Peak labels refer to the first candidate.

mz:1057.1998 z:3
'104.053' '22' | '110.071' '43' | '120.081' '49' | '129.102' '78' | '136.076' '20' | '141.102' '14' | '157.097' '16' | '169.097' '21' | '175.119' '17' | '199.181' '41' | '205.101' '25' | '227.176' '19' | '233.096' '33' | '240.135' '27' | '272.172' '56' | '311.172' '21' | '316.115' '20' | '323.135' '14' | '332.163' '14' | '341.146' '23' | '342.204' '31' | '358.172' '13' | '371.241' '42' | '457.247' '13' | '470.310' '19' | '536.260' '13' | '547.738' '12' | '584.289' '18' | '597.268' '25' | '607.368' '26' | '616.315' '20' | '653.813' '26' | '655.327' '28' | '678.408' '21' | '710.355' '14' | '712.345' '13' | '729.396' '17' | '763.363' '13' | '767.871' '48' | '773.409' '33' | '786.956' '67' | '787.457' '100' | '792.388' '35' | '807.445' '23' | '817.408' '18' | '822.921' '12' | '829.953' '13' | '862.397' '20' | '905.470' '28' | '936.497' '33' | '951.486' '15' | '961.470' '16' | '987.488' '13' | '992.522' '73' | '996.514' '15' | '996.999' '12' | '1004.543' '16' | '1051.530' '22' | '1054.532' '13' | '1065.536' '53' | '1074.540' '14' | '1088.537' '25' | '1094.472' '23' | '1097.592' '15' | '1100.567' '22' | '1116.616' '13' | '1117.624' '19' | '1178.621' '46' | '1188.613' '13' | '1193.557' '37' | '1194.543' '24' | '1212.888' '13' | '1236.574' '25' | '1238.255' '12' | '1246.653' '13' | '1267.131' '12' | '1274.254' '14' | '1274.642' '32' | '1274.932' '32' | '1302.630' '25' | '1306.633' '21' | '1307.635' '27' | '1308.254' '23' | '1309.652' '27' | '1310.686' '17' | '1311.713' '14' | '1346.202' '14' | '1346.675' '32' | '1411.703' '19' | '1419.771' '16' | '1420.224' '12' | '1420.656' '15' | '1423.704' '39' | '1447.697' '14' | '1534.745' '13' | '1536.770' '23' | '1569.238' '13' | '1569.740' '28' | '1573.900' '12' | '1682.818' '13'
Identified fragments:
- immonium M, 104.05
- immonium H, 110.07
- y(1), 175.12
- a(2), 205.10
- b(2), 233.10
- y(2), 272.17
- b(3), 332.16
- int(EVL), 342.20
- y(3), 371.24
- y(4), 470.31
- b(10)++, 547.74
- b(11)++, 597.27
- y(5), 607.37
- b(12)++, 653.81
- y(11)++, 655.33
- y(6), 678.41
- b(13)++, 710.36
- y(12)++, 712.35
- b(7), 763.36
- b(14)++, 767.87
- y(7), 807.45
- b(15)++, 817.41
- y(8), 936.50
- b(18)-H2O++, 987.49
- precursor-NH3+++, 1051.53
- y(9), 1065.54
- b(10), 1094.47
- y(10), 1178.62
- b(11), 1193.56
- b(12), 1306.63
- b(12) 13C, 1307.64
- y(11), 1309.65
- y(12), 1423.70
- b(14), 1534.75
- y(13), 1536.77
Assignment: TMVSDKTSDEVLLDVLNMLEEEAHVVPR, almost certain
Formula: C135H225N35O48S2
Calculated mass: 3168.5683 Da
Error: +2.9 ppm
Explained intensity: 39%
Bonds covered: 21 of 27
Source protein: D-ribose pyranase (Amuc_2159, B2UPT8)
Taxon: Akkermansia muciniphila
Measured neutral mass: 3168.578 Da

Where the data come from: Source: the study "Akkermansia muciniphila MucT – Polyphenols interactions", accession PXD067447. The sample was prepared from Akkermansia muciniphila ATCC BAA-835. The sample: strain: MucT (ATCC BAA-835); material: cells; medium: basal medium; treatment: vehicle control; time: 21 h. The peptides result from digestion with trypsin. The instrument was Orbitrap Exploris 480, and the fragmentation method was HCD.